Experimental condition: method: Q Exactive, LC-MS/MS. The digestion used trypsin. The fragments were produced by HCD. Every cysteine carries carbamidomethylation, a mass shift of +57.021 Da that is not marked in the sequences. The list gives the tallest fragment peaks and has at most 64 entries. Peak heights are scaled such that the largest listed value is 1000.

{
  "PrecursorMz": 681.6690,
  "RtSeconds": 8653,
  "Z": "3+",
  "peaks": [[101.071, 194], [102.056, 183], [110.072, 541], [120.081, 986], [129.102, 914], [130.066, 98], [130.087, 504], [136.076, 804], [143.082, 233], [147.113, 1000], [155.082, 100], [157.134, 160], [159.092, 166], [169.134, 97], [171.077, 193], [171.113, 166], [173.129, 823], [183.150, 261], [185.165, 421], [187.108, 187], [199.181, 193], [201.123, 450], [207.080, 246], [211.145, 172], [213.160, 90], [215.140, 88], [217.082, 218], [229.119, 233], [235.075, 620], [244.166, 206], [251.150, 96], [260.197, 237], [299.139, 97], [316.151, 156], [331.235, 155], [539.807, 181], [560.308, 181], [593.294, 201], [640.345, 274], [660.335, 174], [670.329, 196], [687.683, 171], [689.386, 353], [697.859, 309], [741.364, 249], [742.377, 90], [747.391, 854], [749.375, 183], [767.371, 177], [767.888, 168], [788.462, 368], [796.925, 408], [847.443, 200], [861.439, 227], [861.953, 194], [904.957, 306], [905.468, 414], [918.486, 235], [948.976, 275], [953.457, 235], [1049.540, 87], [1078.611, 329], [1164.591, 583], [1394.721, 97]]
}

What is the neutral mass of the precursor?
Computed: 2041.985 Da. Method: (m/z − 1.00728) × 3.

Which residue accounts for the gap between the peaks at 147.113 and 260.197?
Subtraction gives 113.084, which matches the residue mass of leucine or isoleucine (L/I) (113.084).

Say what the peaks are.
102.056 is imm E, 129.102 is y1-H2O, 130.087 is y1-NH3, 136.076 is imm Y, 147.113 is y1, 171.077 is b2-CH4SO, 207.080 is a2, 235.075 is b2, 260.197 is y2, 316.151 is internal SEV, 331.235 is y3, 539.807 is y9^2+, 640.345 is y11^2+, 660.335 is prec-CH4SO^3+, 697.859 is y12^2+, 747.391 is y13^2+, 796.925 is y14^2+, 861.439 is y15^2+, 904.957 is y16^2+, 1078.611 is y9, 1394.721 is y12

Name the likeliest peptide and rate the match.
* M[Oxidation]SSEVVDSNPYSRLMALK (confidence 0.99)

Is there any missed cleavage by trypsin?
The chain stayed uncut after R13, which makes 1.

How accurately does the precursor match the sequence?
With a calculated m/z of 681.6677, the error comes to +1.9 ppm.

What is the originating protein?
Ubiquitin-like modifier-activating enzyme 5 (UBA5, Q9GZZ9), residues 43 to 60.

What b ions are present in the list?
b2.